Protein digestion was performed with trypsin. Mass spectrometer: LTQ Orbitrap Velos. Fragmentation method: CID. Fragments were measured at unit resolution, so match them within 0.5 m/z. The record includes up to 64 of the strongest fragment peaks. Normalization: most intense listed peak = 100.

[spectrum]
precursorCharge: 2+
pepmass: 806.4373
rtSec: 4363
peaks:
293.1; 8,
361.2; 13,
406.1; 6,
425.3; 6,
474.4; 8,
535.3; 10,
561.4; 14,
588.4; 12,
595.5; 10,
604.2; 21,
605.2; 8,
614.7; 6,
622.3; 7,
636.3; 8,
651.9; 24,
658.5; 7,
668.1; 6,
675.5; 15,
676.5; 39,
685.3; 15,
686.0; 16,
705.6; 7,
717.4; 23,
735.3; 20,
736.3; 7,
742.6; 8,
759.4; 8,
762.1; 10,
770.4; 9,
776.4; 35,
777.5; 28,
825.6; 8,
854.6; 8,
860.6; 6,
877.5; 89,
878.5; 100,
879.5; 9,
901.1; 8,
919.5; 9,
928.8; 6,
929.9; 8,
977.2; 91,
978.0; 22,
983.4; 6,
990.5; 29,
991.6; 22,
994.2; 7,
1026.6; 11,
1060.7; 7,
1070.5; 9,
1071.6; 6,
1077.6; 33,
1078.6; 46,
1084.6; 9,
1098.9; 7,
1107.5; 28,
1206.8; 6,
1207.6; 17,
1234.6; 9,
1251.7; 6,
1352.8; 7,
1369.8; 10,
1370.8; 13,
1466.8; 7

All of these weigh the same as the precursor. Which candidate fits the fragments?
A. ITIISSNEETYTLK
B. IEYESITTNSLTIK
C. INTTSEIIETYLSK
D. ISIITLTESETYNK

B
Ion types: b and y; matched: 4 for A, 18 for B, 1 for C and 2 for D.

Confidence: probable
Assigned peaks:
361.2: y3
406.1: b3
474.4: y4
535.3: b4
561.4: y5
604.2: b5-H2O
622.3: b5
658.5: y6-NH3
675.5: y6
676.5: y12-H2O 2+
685.3: y12 2+
717.4: b6-H2O
735.3: b6
736.3: b6 M+1
759.4: y7-NH3
776.4: y7
860.6: y8-NH3
877.5: y8
919.5: b8-H2O
990.5: y9
991.6: y9 M+1
1060.7: y10-NH3
1077.6: y10
1234.6: b11-NH3
1251.7: b11
1369.8: y12